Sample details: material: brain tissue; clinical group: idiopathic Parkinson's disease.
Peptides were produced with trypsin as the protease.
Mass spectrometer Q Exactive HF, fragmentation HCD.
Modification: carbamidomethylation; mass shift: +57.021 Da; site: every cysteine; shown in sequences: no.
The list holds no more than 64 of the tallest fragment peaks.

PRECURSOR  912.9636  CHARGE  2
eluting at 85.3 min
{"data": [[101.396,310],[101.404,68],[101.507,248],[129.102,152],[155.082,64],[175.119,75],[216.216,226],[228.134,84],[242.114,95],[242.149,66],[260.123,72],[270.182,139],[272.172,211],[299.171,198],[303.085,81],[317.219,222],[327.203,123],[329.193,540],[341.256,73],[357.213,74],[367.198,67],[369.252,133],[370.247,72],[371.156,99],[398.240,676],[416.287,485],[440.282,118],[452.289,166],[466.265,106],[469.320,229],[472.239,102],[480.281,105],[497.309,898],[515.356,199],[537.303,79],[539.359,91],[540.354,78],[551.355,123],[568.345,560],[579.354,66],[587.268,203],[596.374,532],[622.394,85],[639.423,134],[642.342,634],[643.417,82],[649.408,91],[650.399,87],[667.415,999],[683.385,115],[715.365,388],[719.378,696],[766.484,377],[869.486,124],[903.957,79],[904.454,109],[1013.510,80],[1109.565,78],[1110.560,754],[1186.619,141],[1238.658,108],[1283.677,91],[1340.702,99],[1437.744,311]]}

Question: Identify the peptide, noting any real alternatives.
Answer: KLDDDKPPEICLEPR
Estimated probability: 0.99

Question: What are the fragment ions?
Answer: 1110.560 [y9], 715.365 [b6], 272.172 [y2], 587.268 [b5], 904.454 [precursor-NH3^2+], 1238.658 [y10], 472.239 [b4], 1013.510 [y8], 903.957 [precursor-H2O^2+], 175.119 [y1], 357.213 [b3]

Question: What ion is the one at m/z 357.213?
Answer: The signal at m/z 357.213 corresponds to b3, namely the first 3 residues (KLD), charge 1+.

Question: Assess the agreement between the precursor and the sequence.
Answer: From the calculated m/z, 912.9617, an error of +2.1 ppm follows.

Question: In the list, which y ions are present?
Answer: y1, y2, y8, y9 and y10.